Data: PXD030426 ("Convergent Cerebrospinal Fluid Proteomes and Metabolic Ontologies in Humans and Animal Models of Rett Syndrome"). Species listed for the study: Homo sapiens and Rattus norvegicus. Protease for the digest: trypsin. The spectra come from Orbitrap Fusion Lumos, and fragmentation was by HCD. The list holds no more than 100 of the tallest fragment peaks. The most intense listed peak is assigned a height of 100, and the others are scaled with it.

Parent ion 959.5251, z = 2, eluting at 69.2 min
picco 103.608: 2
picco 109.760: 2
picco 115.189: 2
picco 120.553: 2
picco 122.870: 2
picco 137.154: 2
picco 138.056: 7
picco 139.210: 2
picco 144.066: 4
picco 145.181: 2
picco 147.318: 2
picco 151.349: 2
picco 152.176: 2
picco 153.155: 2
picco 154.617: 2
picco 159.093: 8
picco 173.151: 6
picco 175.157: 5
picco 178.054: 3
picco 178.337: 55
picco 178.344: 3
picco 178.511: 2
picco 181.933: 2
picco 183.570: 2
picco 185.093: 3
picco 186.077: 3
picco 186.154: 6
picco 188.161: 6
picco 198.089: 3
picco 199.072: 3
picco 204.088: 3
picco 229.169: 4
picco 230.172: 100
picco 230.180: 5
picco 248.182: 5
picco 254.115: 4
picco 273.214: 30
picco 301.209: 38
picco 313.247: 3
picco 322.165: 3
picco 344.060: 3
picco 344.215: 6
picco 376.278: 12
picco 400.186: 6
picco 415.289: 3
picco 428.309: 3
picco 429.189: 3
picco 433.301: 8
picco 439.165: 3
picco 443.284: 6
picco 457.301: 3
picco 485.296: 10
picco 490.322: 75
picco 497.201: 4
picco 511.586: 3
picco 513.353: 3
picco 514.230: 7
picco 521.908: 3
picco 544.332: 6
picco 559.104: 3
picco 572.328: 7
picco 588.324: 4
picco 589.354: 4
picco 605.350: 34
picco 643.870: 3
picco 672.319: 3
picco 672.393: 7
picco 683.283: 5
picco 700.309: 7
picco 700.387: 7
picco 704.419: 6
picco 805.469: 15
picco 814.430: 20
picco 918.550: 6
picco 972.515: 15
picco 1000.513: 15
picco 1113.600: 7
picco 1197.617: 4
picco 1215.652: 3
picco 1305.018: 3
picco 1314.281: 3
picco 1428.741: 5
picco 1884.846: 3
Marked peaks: 376.278 -> y1 | 433.301 -> y2 | 490.322 -> y3 | 605.350 -> y4 | 704.419 -> y5 | 805.469 -> y6 | 918.550 -> y7 | 301.209 -> b1 | 485.296 -> b3 | 572.328 -> b4 | 700.387 -> b5 | 814.430 -> b6 | 1000.513 -> b7 | 1113.600 -> b8 | 1428.741 -> b11 | 415.289 -> y2-H2O | 588.324 -> y4-NH3 | 1197.617 -> b9-NH3 | 273.214 -> a1 | 457.301 -> a3 | 544.332 -> a4 | 672.393 -> a5 | 972.515 -> a7 | 185.093 -> int. PS | 400.186 -> int. PSSQ | 429.189 -> int. QNW | 514.230 -> int. PSSQN | 700.309 -> int. PSSQNW | 159.093 -> imm W | 230.172 -> tag ion
Candidate: [+229.1629]-APSSQNWLTVN[+0.9840]GGK[+229.1629]
P(correct): 99%
Chemical formula: C79[13C]8H138N20[15N]2O26 | Calculated mass: 1917.0362 Da | Error: -0.3 ppm | Bond coverage: 12 of 13 | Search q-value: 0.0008 | Protein: Reelin (RELN, P78509) | Taxon: Homo sapiens | Measured neutral mass: 1917.036 Da